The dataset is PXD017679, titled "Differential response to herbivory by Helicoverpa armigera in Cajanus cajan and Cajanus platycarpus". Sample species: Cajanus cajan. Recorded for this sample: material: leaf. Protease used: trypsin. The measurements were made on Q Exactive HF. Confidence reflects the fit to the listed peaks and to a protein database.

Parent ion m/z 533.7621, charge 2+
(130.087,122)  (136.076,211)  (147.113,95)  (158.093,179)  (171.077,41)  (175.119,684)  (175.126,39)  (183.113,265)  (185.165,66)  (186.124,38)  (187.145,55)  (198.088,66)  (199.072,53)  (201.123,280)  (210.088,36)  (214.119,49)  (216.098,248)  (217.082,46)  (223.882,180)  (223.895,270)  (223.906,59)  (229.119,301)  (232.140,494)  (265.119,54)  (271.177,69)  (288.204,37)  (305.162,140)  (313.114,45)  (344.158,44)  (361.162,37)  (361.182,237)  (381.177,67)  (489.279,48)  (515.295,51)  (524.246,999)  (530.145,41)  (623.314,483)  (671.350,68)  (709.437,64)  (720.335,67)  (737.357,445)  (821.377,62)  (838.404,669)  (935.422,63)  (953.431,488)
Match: LDTNVYEGR
Match confidence: 0.99
Alternatives: none
Mods: none
Calculated mass: 1065.5091 Da
Precursor error: +0.5 ppm
Bonds covered: 8 of 8
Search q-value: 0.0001
Assigned peaks:
(130.087,122)(?)  (136.076,211)(Y immonium)  (147.113,95)(?)  (158.093,179)(y1-NH3)  (171.077,41)(?)  (175.119,684)(y1)  (175.126,39)(?)  (183.113,265)(?)  (185.165,66)(?)  (186.124,38)(int(NV-CO))  (187.145,55)(?)  (198.088,66)(int(TN-H2O))  (199.072,53)(int(DT-H2O))  (201.123,280)(a2)  (210.088,36)(?)  (214.119,49)(int(NV))  (216.098,248)(int(TN))  (217.082,46)(int(DT))  (223.882,180)(?)  (223.895,270)(?)  (223.906,59)(?)  (229.119,301)(b2)  (232.140,494)(y2)  (265.119,54)(?)  (271.177,69)(?)  (288.204,37)(?)  (305.162,140)(?)  (313.114,45)(?)  (344.158,44)(y3-NH3)  (361.162,37)(?)  (361.182,237)(y3)  (381.177,67)(?)  (489.279,48)(?)  (515.295,51)(?)  (524.246,999)(y4)  (530.145,41)(?)  (623.314,483)(y5)  (671.350,68)(?)  (709.437,64)(?)  (720.335,67)(y6-NH3)  (737.357,445)(y6)  (821.377,62)(y7-NH3)  (838.404,669)(y7)  (935.422,63)(y8-H2O)  (953.431,488)(y8)